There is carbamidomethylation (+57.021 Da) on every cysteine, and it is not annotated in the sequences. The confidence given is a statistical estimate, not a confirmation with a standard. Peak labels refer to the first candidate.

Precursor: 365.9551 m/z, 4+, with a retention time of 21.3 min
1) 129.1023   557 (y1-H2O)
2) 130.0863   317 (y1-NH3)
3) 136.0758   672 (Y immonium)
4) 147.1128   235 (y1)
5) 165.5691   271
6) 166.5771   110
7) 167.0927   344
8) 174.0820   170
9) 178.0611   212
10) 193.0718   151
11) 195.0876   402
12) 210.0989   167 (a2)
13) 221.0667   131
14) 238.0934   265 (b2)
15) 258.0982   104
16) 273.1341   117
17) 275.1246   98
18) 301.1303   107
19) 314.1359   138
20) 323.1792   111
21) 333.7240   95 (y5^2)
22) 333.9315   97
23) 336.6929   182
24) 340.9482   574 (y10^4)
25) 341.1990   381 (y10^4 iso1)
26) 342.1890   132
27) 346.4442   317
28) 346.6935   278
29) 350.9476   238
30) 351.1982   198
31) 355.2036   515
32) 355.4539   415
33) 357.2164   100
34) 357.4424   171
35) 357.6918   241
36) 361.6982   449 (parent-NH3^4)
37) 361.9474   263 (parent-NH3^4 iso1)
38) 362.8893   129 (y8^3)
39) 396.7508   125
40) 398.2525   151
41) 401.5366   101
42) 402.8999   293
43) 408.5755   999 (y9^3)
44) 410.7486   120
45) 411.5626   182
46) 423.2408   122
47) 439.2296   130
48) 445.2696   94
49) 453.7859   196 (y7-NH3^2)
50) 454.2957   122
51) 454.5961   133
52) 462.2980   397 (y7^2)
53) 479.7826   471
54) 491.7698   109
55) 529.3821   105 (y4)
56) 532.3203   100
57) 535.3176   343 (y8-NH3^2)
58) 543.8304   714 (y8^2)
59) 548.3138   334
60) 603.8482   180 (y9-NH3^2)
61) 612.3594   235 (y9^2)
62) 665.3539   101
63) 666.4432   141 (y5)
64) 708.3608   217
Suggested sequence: [+43.0058]-GHHYTRHLRLK - 65%

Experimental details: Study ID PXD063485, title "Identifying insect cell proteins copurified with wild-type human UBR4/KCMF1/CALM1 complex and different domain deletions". Organism(s): Trichoplusia ni. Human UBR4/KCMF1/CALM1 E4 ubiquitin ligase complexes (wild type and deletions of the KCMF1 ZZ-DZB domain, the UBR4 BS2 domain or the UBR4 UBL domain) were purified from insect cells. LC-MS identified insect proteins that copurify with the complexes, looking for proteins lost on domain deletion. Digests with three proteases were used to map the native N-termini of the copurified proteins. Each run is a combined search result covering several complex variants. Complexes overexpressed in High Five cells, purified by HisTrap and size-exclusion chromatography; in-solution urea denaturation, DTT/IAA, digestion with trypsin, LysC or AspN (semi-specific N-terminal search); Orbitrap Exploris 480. The sample: strain: High Five cells; material: purified recombinant human UBR4/KCMF1/CALM1 complex with copurified insect proteins; extract: HisTrap affinity and size-exclusion purification. Proteolytic enzyme: trypsin. MS instrument: Orbitrap Exploris 480 | fragmentation: HCD.